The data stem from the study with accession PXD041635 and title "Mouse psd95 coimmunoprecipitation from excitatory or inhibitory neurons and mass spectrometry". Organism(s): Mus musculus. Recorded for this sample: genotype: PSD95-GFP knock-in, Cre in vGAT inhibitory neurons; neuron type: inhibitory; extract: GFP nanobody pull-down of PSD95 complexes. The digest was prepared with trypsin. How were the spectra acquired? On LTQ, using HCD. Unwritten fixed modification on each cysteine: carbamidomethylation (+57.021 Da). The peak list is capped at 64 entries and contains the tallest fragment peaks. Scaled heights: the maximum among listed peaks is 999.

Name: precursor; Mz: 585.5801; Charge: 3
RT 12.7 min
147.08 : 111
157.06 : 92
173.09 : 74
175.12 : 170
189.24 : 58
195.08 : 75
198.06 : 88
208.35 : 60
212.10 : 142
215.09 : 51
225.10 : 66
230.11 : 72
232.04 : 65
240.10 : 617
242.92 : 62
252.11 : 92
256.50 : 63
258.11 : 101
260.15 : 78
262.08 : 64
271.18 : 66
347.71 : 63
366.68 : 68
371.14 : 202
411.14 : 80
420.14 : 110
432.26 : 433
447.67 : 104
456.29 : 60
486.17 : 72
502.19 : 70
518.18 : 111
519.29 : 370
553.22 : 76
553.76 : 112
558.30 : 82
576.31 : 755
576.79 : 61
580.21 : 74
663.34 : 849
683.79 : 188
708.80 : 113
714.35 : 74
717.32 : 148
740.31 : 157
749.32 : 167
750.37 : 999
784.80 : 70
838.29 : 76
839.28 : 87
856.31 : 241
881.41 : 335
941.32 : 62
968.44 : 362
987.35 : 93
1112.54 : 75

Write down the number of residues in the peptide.
Length: 16 residues.

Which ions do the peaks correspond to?
175.12 is y1 +R; 432.26 is y4 +GSL; 519.29 is y5 +S; 260.15 is y5^2+; 576.31 is y6 +G; 663.34 is y7 +S; 750.37 is y8 +S; 881.41 is y9 +M; 968.44 is y10 +S; 683.79 is y13^2+ +M[Oxidation]NH; 749.32 is y14^2+ +M; 258.11 is b2 +EQ; 271.18 is y2-NH3; 558.30 is y6-H2O; 366.68 is y8-H2O^2+; 717.32 is y14-CH4SO^2+; 740.31 is y14-H2O^2+; 240.10 is b2-H2O; 371.14 is b3-H2O; 518.18 is b4-H2O; 856.31 is b7-H2O; 987.35 is b8-H2O; 230.11 is a2; 225.10 is int(HS); 252.11 is int(NH); 262.08 is int(M[Oxidation]N)

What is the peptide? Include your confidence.
  EQMM[Oxidation]NHSMSSGSGSLR (confidence 99%)

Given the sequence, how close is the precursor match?
The deviation from the calculated m/z of 585.5800 is +0.2 ppm.

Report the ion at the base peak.
The peak at m/z 750.37 belongs to y8, i.e. the last 8 residues (SSGSGSLR), charge 1+.

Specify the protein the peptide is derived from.
Disks large homolog 2 (Dlg2, Q91XM9), residues 517 to 532.

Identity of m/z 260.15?
Peak m/z 260.15 -> y5^2+: the last 5 residues (SGSLR), charge 2+.